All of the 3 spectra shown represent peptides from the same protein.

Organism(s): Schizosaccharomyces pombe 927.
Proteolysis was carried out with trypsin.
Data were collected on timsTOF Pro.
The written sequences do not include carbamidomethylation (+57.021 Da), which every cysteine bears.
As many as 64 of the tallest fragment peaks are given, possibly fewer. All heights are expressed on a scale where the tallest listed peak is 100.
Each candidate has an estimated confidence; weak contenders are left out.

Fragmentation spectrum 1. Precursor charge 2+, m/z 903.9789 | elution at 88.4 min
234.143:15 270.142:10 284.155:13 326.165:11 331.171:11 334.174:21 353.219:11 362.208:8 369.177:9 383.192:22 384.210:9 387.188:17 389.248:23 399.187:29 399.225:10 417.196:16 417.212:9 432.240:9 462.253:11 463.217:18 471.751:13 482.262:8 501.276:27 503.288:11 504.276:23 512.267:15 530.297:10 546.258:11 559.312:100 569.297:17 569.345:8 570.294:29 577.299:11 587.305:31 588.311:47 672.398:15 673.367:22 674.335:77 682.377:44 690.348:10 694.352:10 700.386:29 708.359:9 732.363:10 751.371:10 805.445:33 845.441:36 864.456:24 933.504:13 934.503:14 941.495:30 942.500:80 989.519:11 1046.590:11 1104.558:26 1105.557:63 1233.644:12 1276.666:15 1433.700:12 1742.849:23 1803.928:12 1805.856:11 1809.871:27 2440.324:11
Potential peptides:
* SFVELNALQTSIDTIR (99%)
Ion assignments:
234.143 15 ?
270.142 10 ?
284.155 13 ?
326.165 11 ?
331.171 11 ?
334.174 21 b3
353.219 11 ?
362.208 8 ?
369.177 9 ?
383.192 22 ?
384.210 9 ?
387.188 17 ?
389.248 23 y3
399.187 29 ?
399.225 10 ?
417.196 16 ?
417.212 9 ?
432.240 9 ?
462.253 11 ?
463.217 18 b4
471.751 13 ?
482.262 8 ?
501.276 27 ?
503.288 11 ?
504.276 23 y4
512.267 15 ?
530.297 10 ?
546.258 11 ?
559.312 100 y10^2
569.297 17 ?
569.345 8 ?
570.294 29 ?
577.299 11 ?
587.305 31 ?
588.311 47 ?
672.398 15 ?
673.367 22 ?
674.335 77 ?
682.377 44 ?
690.348 10 b6
694.352 10 ?
700.386 29 ?
708.359 9 ?
732.363 10 ?
751.371 10 ?
805.445 33 y7
845.441 36 ?
864.456 24 ?
933.504 13 y8
934.503 14 y8+i
941.495 30 ?
942.500 80 ?
989.519 11 ?
1046.590 11 y9
1104.558 26 ?
1105.557 63 ?
1233.644 12 ?
1276.666 15 ?
1433.700 12 ?
1742.849 23 ?
1803.928 12 ?
1805.856 11 ?
1809.871 27 ?
2440.324 11 ?
Probably co-isolated: SISELGIYPAVDPLDSK, charge 2, m/z 902.47; its peaks: y2 234.14, b4 417.20, y4 462.25, b6 587.31, y6 674.34, b7 700.39, y9 941.50, y10 1104.56

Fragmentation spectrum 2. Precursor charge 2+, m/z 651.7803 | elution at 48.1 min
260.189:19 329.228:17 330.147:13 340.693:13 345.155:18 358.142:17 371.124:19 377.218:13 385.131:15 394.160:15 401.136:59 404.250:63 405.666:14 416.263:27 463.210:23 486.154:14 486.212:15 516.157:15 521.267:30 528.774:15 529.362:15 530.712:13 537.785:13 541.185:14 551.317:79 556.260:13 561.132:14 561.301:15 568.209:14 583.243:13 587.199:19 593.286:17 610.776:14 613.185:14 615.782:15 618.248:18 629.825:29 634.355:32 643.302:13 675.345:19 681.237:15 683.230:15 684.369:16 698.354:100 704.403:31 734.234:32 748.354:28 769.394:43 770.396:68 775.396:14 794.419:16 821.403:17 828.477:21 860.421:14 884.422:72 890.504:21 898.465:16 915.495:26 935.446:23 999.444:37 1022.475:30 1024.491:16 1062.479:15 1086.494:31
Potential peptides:
* ESSDDAM[+15.9949]FSGLK (99%)
Ion assignments:
260.189 19 ?
329.228 17 ?
330.147 13 ?
340.693 13 ?
345.155 18 ?
358.142 17 ?
371.124 19 ?
377.218 13 ?
385.131 15 ?
394.160 15 ?
401.136 59 b4-H2O
404.250 63 y4
405.666 14 ?
416.263 27 ?
463.210 23 ?
486.154 14 ?
486.212 15 ?
516.157 15 b5-H2O
521.267 30 ?
528.774 15 ?
529.362 15 ?
530.712 13 ?
537.785 13 ?
541.185 14 ?
551.317 79 y5
556.260 13 ?
561.132 14 ?
561.301 15 ?
568.209 14 ?
583.243 13 ?
587.199 19 b6-H2O
593.286 17 ?
610.776 14 ?
613.185 14 ?
615.782 15 ?
618.248 18 ?
629.825 29 ?
634.355 32 y6-CH4SO
643.302 13 ?
675.345 19 ?
681.237 15 ?
683.230 15 ?
684.369 16 ?
698.354 100 y6
704.403 31 ?
734.234 32 b7-H2O
748.354 28 ?
769.394 43 y7
770.396 68 ?
775.396 14 ?
794.419 16 ?
821.403 17 ?
828.477 21 ?
860.421 14 ?
884.422 72 y8
890.504 21 ?
898.465 16 ?
915.495 26 ?
935.446 23 y9-CH4SO
999.444 37 y9
1022.475 30 y10-CH4SO
1024.491 16 ?
1062.479 15 ?
1086.494 31 y10

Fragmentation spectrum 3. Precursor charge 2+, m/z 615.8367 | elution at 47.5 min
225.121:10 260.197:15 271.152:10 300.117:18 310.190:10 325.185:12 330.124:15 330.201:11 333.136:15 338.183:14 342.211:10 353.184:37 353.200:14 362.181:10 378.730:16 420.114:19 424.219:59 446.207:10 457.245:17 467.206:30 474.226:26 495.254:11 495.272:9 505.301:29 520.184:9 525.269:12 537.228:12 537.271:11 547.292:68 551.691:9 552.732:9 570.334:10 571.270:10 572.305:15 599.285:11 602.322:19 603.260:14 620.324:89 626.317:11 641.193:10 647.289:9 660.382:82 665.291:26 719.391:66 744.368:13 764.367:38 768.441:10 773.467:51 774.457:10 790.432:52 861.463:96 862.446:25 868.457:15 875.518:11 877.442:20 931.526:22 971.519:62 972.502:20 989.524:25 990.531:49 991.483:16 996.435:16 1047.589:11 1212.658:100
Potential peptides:
* QLQAAVDSGTLK (99%)
Ion assignments:
225.121 10 b2-NH3
260.197 15 y2
271.152 10 ?
300.117 18 ?
310.190 10 ?
325.185 12 ?
330.124 15 ?
330.201 11 ?
333.136 15 ?
338.183 14 ?
342.211 10 a3
353.184 37 b3-NH3
353.200 14 ?
362.181 10 ?
378.730 16 ?
420.114 19 ?
424.219 59 b4-NH3
446.207 10 ?
457.245 17 ?
467.206 30 ?
474.226 26 ?
495.254 11 b5-NH3
495.272 9 y10^2
505.301 29 y5
520.184 9 ?
525.269 12 ?
537.228 12 ?
537.271 11 ?
547.292 68 ?
551.691 9 ?
552.732 9 ?
570.334 10 ?
571.270 10 ?
572.305 15 ?
599.285 11 ?
602.322 19 y6-H2O
603.260 14 ?
620.324 89 y6
626.317 11 ?
641.193 10 ?
647.289 9 ?
660.382 82 ?
665.291 26 ?
719.391 66 y7
744.368 13 ?
764.367 38 ?
768.441 10 ?
773.467 51 ?
774.457 10 ?
790.432 52 y8
861.463 96 y9
862.446 25 ?
868.457 15 ?
875.518 11 ?
877.442 20 ?
931.526 22 ?
971.519 62 y10-H2O
972.502 20 y10-NH3
989.524 25 y10
990.531 49 ?
991.483 16 ?
996.435 16 ?
1047.589 11 ?
1212.658 100 ?

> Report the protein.
Uncharacterized protein C458.02c (SPAC458.02c, Q9P3W6).

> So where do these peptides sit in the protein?
QLQAAVDSGTLK (115-126), SFVELNALQTSIDTIR (146-161), ESSDDAMFSGLK (340-351).

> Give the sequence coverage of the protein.
Coverage 9% (40/468 residues).